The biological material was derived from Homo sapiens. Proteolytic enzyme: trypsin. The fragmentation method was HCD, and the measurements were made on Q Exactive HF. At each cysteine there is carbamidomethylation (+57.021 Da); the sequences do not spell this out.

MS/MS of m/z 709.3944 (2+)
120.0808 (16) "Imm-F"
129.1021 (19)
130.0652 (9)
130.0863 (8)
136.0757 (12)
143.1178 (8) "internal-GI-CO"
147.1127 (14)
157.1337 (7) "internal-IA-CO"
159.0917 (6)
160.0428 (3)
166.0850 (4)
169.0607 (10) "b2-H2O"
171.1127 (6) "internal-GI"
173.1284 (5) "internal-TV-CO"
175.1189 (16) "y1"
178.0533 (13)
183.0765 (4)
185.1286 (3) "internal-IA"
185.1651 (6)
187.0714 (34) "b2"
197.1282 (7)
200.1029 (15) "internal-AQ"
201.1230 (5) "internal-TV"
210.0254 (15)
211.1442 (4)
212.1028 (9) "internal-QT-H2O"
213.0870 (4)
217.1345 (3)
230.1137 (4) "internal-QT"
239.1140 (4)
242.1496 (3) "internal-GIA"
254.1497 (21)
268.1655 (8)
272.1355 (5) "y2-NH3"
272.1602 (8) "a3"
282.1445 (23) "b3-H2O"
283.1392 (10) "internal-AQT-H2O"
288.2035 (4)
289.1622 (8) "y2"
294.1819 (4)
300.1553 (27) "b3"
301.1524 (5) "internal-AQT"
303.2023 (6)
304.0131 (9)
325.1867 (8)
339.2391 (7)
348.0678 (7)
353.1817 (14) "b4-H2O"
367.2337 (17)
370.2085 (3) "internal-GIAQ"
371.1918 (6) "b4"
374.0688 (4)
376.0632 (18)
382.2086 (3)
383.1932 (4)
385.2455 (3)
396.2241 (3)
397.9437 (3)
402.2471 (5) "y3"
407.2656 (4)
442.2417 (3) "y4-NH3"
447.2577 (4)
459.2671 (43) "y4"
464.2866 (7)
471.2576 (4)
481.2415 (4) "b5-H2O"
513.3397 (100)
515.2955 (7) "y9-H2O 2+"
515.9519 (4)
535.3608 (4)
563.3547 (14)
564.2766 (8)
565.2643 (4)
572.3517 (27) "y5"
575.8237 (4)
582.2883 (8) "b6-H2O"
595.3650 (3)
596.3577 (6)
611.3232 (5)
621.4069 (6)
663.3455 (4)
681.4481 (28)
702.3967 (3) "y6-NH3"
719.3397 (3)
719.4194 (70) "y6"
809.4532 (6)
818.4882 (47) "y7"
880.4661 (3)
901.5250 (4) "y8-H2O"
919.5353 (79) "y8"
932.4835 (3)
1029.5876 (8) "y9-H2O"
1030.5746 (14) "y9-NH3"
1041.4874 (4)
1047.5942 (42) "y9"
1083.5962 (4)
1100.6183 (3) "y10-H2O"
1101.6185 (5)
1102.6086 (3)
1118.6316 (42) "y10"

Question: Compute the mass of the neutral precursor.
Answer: A neutral mass of 1416.774 Da follows from (m/z − 1.00728) × 2.

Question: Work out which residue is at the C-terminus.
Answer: The residue is arginine (R).

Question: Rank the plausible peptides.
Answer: EGIAQTVFLGLNR (99%)

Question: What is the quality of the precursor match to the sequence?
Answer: The error is +1.2 ppm, given a calculated m/z of 709.3935.

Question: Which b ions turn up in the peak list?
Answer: b2, b3 and b4.